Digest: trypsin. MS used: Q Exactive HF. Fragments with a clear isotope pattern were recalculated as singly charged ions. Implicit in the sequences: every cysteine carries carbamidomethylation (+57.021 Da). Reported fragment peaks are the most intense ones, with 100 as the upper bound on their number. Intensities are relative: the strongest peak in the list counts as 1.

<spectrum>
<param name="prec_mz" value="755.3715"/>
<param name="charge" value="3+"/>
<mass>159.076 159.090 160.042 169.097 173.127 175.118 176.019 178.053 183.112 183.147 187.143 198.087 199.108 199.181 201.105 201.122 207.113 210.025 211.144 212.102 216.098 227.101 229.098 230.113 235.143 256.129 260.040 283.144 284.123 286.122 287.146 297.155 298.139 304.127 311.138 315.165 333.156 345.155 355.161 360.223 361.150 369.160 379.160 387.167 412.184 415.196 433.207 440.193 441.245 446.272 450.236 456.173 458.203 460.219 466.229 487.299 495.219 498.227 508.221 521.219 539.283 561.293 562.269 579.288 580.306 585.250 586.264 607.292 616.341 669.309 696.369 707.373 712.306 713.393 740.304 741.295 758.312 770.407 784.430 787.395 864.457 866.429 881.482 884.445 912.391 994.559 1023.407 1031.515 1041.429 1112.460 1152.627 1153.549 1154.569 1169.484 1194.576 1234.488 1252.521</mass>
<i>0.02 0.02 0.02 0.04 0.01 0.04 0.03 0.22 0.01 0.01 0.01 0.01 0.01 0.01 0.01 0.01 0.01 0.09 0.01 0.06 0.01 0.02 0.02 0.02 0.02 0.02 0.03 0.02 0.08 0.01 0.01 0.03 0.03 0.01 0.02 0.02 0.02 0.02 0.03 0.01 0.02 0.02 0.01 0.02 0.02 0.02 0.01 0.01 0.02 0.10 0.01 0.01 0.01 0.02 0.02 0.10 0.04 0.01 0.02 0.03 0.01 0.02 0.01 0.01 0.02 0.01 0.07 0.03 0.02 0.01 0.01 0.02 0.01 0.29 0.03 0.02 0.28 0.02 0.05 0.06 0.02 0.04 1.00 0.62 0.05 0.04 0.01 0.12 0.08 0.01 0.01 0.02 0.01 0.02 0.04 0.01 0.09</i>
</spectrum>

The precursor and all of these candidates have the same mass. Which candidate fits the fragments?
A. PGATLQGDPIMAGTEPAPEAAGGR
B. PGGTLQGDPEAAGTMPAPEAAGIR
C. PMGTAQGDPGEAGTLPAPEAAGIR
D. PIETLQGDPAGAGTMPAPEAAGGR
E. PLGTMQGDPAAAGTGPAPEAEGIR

Chosen: C (PMGTAQGDPGEAGTLPAPEAAGIR).

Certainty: 0.99
Ion assignments: {"GT internal": 159.076, "PA internal": 169.097, "y1": 175.118, "LP-CO internal": 183.147, "PE-CO internal": 199.108, "a2": 201.105, "LP internal": 211.144, "GTA-H2O internal": 212.102, "PE internal": 227.101, "b2": 229.098, "GTA internal": 230.113, "PGE internal": 284.123, "b3": 286.122, "APE internal": 298.139, "PGEA internal": 355.161, "b4-H2O": 369.160, "b4": 387.167, "PGEAG internal": 412.184, "b5-H2O": 440.193, "y9 2+": 441.245, "b5": 458.203, "PAPEA internal": 466.229, "y5": 487.299, "PEAAGI internal": 539.283, "b6": 586.264, "y6": 616.341, "y7-NH3": 696.369, "y7": 713.393, "b8-H2O": 740.304, "b8-NH3": 741.295, "b8": 758.312, "y8": 784.430, "y9-NH3": 864.457, "y9": 881.482, "b10": 912.391, "y10": 994.559, "b11-H2O": 1023.407, "b11": 1041.429, "b12": 1112.460, "y12": 1152.627, "b13": 1169.484, "b14-H2O": 1252.521}